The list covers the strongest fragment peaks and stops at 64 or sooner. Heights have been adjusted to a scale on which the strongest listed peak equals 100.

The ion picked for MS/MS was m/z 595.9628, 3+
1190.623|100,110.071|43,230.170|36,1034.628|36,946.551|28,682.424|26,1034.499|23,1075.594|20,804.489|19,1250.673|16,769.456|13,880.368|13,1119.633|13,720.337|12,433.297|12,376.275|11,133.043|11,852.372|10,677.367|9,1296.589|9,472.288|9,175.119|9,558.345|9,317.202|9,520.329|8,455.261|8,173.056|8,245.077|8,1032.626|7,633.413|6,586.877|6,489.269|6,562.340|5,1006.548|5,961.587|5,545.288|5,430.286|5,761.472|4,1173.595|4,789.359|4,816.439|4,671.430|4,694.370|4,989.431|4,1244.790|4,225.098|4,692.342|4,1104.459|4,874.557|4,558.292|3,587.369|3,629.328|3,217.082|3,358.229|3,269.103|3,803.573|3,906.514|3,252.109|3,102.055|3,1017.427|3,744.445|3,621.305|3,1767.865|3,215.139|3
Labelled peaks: y1 +R at 175.119, y4 +PSI at 472.288, y6 +PL at 682.424, y7 +S at 769.456, y8 +H at 906.514, b2 +(+229.16)-AG at 358.229, b3 +M at 489.269, b5 +C(+57.02)A at 720.337, b6 +C(+57.02) at 880.368, b7 +H at 1017.427, b8 +S at 1104.459, y4-NH3 at 455.261, b10-H2O at 1296.589, a5 at 692.342, a6 at 852.372, a7 at 989.431, imm(H) at 110.071, imm(C(cam)) at 133.043, intact tag at 230.170
Proposed sequence: (+229.16)-AGMC(+57.02)AC(+57.02)HSPLPSIR
Assignment confidence: 0.99
Modifications: a TMT 6/10/11-plex tag on the N-terminus, carbamidomethylation on C4 and carbamidomethylation on C6
Theoretical neutral mass: 1784.8687 Da
Precursor error: -1.2 ppm
Intensity explained: 34%
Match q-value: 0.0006
Protein match: Dihydropyrimidine dehydrogenase [NADP(+)] (DPYD, Q12882)
Neutral mass: 1784.867 Da

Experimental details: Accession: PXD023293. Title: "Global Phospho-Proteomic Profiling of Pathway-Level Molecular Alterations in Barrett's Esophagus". Sample organism: Homo sapiens. Experimental condition: material: esophageal biopsy; multiplexed: Barrett's esophagus, paired adjacent normal and non-Barrett's control biopsies. Proteins were proteolysed with trypsin. The data come from Q Exactive HF-X. Peaks come from MaxQuant's processed lists, in which most multiply charged fragments are given as 1+.